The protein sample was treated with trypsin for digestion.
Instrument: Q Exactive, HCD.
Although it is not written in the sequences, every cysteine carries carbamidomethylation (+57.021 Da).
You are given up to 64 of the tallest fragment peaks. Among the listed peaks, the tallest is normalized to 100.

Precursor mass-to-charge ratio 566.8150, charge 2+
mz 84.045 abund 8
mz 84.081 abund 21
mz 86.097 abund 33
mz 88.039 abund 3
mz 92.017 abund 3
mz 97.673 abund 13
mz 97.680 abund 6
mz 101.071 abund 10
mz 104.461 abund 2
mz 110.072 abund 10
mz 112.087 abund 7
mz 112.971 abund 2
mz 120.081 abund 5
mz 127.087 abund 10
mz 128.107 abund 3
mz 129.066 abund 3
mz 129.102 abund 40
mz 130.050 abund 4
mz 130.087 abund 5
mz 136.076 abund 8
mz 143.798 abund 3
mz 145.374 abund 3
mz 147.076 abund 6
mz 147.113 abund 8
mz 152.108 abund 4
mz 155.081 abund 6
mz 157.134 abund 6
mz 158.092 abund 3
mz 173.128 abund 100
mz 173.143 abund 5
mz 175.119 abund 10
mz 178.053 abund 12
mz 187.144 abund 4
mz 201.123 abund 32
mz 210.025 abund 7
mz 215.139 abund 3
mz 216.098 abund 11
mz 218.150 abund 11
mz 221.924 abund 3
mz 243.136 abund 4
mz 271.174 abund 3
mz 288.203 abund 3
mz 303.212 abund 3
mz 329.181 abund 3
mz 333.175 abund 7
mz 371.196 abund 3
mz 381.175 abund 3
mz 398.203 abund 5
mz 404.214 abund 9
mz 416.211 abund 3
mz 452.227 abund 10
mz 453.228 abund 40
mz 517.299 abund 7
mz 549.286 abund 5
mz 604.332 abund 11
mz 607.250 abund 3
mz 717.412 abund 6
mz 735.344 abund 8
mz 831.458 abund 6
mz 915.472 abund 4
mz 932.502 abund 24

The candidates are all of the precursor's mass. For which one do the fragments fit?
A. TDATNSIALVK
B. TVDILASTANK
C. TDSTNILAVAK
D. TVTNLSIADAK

Answer: D (TVTNLSIADAK).

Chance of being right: 99%
Labelled peaks: {"84.081": "Imm-K-17", "86.097": "Imm-L/I", "88.039": "Imm-D", "129.102": "y1-18", "130.087": "y1-17", "147.113": "y1", "173.128": "a2", "201.123": "b2", "216.098": "int(TN)", "218.150": "y2", "329.181": "int(TNL)", "333.175": "y3", "398.203": "b4-18", "404.214": "y4", "416.211": "b4", "517.299": "y5", "604.332": "y6", "717.412": "y7", "831.458": "y8", "915.472": "b9", "932.502": "y9"}